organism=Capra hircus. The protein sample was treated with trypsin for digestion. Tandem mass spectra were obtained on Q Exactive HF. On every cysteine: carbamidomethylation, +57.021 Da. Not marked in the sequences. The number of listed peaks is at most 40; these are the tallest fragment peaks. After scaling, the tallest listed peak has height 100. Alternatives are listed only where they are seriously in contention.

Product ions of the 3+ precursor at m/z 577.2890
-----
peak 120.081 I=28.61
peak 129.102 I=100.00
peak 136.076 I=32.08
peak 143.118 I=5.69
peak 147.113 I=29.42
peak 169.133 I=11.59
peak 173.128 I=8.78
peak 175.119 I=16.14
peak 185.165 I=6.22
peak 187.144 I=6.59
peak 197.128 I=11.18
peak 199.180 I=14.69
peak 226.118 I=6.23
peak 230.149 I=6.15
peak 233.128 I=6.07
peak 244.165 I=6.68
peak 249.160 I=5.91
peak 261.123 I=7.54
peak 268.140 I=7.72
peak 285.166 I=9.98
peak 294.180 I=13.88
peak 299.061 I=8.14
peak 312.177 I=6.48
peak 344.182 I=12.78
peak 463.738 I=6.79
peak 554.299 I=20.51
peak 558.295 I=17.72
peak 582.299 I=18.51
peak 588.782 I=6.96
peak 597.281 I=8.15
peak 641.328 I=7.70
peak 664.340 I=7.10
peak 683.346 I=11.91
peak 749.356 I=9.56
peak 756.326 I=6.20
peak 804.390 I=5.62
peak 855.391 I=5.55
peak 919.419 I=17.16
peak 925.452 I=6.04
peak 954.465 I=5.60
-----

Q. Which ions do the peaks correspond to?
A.
147.113  y1
294.180  y2
554.299  y4
641.328  y5
804.390  y6
919.419  y7
285.166  b2
582.299  b5
683.346  b6
463.738  b8++
588.782  b10++
129.102  y1-H2O
268.140  b2-NH3
230.149  TK internal
233.128  PY-CO internal
261.123  PY internal
120.081  imm(F)
136.076  imm(Y)

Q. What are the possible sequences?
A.
1. QRPAETKDYSPYFK | 0.99

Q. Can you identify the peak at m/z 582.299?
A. You are looking at b5 at m/z 582.299, which corresponds to the first 5 residues (QRPAE), charge 1+.

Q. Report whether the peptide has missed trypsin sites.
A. missed=1; after K7.

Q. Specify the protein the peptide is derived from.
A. Keratin, type I cytoskeletal 14 (KRT35, A0A8C2PIB0), residues 199 to 212 (not unique: other genes encoding it, 1).